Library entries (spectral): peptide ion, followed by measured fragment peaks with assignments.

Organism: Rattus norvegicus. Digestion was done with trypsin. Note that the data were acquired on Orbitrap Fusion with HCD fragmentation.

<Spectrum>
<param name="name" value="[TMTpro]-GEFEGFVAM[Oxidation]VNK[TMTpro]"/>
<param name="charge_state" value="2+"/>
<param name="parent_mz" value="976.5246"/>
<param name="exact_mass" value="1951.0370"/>
<masses>120.0810 136.0757 173.1496 173.5011 175.1188 179.1699 230.1703 232.1773 233.1805 248.1939 276.2164 305.2146 348.2567 362.0685 362.2359 376.2515 376.2898 388.2882 392.2474 407.2664 418.2986 451.3199 463.2833 468.2781 491.2784 505.3304 548.3727 565.3630 610.3527 638.3467 645.4265 664.4310 683.4074 732.4385 732.9413 737.5176 739.3949 747.4681 767.3895 790.4747 818.5048 824.4114 840.4775 909.0024 917.5740 943.4844 944.5272 952.8869 971.4790 988.7040 1024.5369 1037.6472 1042.5510 1070.5472 1121.6631 1141.5844 1185.6639 1224.6224 1269.6752 1515.2323 1726.9214 1728.9095 1730.9100 1732.9258</masses>
<heights>125 84 104 708 125 93 968 234 390 105 169 963 176 86 384 101 81 397 123 87 173 999 225 91 678 132 113 720 233 426 126 327 80 93 97 108 266 427 648 88 642 559 96 93 188 644 263 86 996 82 78 89 298 735 154 615 112 261 132 84 84 112 83 153</heights>
<ann>"imm. F" "" "" "" "" "" "" "" "" "" "" "tag ion" "" "" "b(1)" "" "" "" "" "" "" "y(1)" "a(2)" "" "b(2)" "" "" "y(2)" "a(3)" "b(3)" "" "y(3)" "" "" "" "" "a(4)" "y(4)-CH4SO" "b(4)" "" "y(5)-CH4SO" "b(5)" "" "" "y(6)-CH4SO" "a(6)" "precursor-CH4SO^2+" "" "b(6)" "" "" "" "a(7)" "b(7)" "y(8)-CH4SO" "b(8)" "y(8)" "b(9)-CH4SO" "" "" "" "" "" ""</ann>
</Spectrum>
P(correct): 99%

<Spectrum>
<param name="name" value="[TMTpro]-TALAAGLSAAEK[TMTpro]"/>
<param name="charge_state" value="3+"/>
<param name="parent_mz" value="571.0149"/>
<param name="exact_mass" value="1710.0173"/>
<masses>125.2014 143.0817 143.1182 147.4561 154.0912 159.0768 171.1130 173.0560 173.0925 173.4473 183.1131 185.0921 196.8071 200.1032 201.0873 201.1236 225.8644 225.8719 225.8773 230.1136 230.1704 233.1805 240.1347 258.1453 259.1064 281.6797 295.6958 296.0887 305.2147 311.1719 331.2143 366.7330 372.7335 376.2525 381.2451 388.2888 395.2437 406.2624 430.2551 451.3207 477.3003 486.2953 562.3530 562.3887 569.3796 580.3636 589.3821 590.3846 633.4241 651.4006 660.4190 661.4216 722.4361 732.4586 765.3494 789.4798 809.4685 823.7195 995.2286 1210.3855 1243.0248 1551.2097 1623.5946 1624.3315</masses>
<heights>16 100 79 15 15 124 18 21 58 15 80 21 15 32 36 30 115 59 24 25 126 35 246 62 16 75 19 15 97 36 257 173 17 29 19 29 71 204 18 531 392 30 91 105 19 434 27 851 23 325 30 999 95 400 24 802 99 16 17 16 18 18 15 16</heights>
<ann>"" "AA internal" "GL-CO internal" "" "" "SA internal" "GL internal" "" "AE-CO internal" "" "LS-H2O internal" "" "" "AAG internal" "AE internal" "LS internal" "" "" "" "SAA internal" "" "" "GLS-H2O internal" "GLS internal" "" "y(2)-H2O^2+" "" "" "tag ion" "" "" "" "" "" "" "" "" "b(1)" "" "y(1)" "b(2)" "" "y(2)-H2O" "a(3)" "" "y(2)" "" "b(3)" "a(4)" "y(3)" "" "b(4)" "y(4)" "b(5)" "" "b(6)" "y(5)" "" "" "" "" "" "" ""</ann>
</Spectrum>
P(correct): 99%

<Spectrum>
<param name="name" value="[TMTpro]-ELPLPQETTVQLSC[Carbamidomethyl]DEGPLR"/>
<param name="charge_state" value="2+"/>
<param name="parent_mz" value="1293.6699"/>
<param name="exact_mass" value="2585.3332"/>
<masses>120.6279 123.0460 125.2830 139.0898 143.8123 146.7069 173.4972 173.5019 175.1191 183.1495 184.7603 185.7876 186.6941 200.0917 204.5581 208.5620 209.1982 211.1441 226.1187 230.1705 233.1809 247.4334 250.3305 252.9480 270.4895 276.6792 285.1080 305.2144 310.3029 352.4548 355.1618 385.2551 406.2621 425.2499 434.2570 442.2773 462.4767 519.3459 547.3410 551.3858 571.3199 644.3929 656.3239 729.4830 757.4776 762.0066 824.4735 915.9406 933.4086 1158.5221 1174.5508 1221.3726 1251.5731 1274.6193 1442.3688 1667.7209 1717.5441 1830.8646</masses>
<heights>22 26 27 26 24 29 231 336 64 46 32 28 30 34 35 34 32 33 111 98 36 37 33 35 41 37 35 148 34 40 91 50 203 52 999 321 36 157 488 37 280 106 40 125 246 42 39 48 55 43 53 40 54 47 41 39 47 123</heights>
<ann>"" "" "" "" "" "" "" "" "y(1)" "LP-CO internal" "" "" "" "" "" "" "" "LP internal" "PQ internal" "" "" "" "" "" "" "" "" "tag ion" "" "" "PQE internal" "y(3)" "a(1)" "y(4)-NH3" "b(1)" "y(4)" "" "a(2)" "b(2)" "" "y(5)" "b(3)" "PQETTV internal" "a(4)" "b(4)" "" "" "" "y(8)" "" "y(10)" "" "" "" "" "" "" ""</ann>
</Spectrum>
P(correct): 99%